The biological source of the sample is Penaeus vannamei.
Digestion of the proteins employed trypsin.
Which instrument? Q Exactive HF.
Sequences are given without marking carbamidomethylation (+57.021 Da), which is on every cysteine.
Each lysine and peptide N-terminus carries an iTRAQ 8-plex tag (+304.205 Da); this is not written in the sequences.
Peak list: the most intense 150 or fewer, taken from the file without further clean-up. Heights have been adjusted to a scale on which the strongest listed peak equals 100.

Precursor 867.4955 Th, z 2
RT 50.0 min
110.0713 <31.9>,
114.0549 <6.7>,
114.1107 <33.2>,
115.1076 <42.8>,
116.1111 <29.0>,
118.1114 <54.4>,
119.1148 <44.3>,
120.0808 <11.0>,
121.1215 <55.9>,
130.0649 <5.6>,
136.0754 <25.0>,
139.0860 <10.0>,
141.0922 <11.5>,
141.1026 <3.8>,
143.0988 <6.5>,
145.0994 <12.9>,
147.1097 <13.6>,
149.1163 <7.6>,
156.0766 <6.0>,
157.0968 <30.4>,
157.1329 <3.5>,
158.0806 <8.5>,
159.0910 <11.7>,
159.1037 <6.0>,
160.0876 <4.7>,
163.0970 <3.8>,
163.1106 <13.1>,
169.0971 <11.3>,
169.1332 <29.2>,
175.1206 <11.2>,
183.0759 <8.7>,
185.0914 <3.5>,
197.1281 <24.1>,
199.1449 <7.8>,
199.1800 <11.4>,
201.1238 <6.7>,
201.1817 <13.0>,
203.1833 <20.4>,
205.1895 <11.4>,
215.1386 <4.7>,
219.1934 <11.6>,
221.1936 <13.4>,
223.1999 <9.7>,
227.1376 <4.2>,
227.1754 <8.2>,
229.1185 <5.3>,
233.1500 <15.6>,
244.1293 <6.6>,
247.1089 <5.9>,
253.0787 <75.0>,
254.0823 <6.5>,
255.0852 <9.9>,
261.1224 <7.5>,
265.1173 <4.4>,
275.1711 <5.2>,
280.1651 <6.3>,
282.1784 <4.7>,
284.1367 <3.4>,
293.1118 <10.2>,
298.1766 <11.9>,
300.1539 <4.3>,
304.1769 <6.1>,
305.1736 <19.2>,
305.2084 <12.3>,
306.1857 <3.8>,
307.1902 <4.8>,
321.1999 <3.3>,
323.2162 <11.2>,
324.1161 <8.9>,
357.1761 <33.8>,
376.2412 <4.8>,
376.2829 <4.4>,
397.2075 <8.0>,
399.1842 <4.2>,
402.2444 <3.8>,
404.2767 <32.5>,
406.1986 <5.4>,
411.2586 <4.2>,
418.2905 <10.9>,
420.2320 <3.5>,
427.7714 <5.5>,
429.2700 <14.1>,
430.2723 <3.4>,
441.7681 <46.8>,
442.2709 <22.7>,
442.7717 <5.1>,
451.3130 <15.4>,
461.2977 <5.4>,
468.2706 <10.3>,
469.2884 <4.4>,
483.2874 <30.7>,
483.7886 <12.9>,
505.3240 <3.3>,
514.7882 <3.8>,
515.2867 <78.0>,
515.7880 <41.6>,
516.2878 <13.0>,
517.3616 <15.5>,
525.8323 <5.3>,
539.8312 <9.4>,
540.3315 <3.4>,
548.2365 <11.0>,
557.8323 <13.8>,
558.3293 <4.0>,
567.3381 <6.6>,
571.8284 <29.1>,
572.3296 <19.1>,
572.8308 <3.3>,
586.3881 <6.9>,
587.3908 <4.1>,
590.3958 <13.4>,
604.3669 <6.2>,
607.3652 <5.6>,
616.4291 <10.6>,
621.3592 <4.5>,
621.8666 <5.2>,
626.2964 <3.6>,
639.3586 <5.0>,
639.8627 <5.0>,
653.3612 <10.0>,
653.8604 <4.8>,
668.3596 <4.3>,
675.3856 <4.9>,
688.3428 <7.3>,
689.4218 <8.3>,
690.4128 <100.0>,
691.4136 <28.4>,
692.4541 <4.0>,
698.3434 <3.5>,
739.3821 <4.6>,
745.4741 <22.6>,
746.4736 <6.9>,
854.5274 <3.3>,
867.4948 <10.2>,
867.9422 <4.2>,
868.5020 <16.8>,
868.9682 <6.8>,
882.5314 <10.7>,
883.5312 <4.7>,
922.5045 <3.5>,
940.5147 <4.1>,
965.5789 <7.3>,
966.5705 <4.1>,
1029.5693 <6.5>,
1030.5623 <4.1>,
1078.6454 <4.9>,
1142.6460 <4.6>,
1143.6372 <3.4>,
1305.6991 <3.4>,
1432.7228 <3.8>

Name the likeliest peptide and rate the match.
VIVEHM(ox)IYPVTL
Match probability: 0.99
Next best: -

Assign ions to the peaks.
m/z 233.15: y2 +TL
m/z 429.27: y4 +PV
m/z 404.28: b1 +V
m/z 517.36: b2 +I
m/z 616.43: b3 +V
m/z 745.47: b4 +E
m/z 882.53: b5 +H
m/z 1029.57: b6 +M(ox)
m/z 515.29: b6++
m/z 1142.65: b7 +I
m/z 571.83: b7++
m/z 1305.70: b8 +Y
m/z 653.36: b8++
m/z 215.14: y2-H2O
m/z 411.26: y4-H2O
m/z 1078.65: b7-CH4SO
m/z 376.28: a1
m/z 867.49: precursor++
m/z 280.17: internal PVT-H2O
m/z 298.18: internal PVT
m/z 110.07: immonium H
m/z 136.08: immonium Y
m/z 114.11: tag reporter
m/z 115.11: tag reporter
m/z 116.11: tag reporter
m/z 118.11: tag reporter
m/z 119.11: tag reporter
m/z 121.12: tag reporter
m/z 430.27: y4 M+1
m/z 515.79: b6++ M+1
m/z 516.29: b6++ M+2
m/z 572.33: b7++ M+1
m/z 572.83: b7++ M+2
m/z 653.86: b8++ M+1
m/z 746.47: b4 M+1
m/z 883.53: b5 M+1

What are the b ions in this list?
b1, b2, b3, b4, b5, b6, b7 and b8.

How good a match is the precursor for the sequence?
The deviation from the calculated m/z of 867.4943 is +1.4 ppm.

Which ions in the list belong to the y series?
y2 and y4.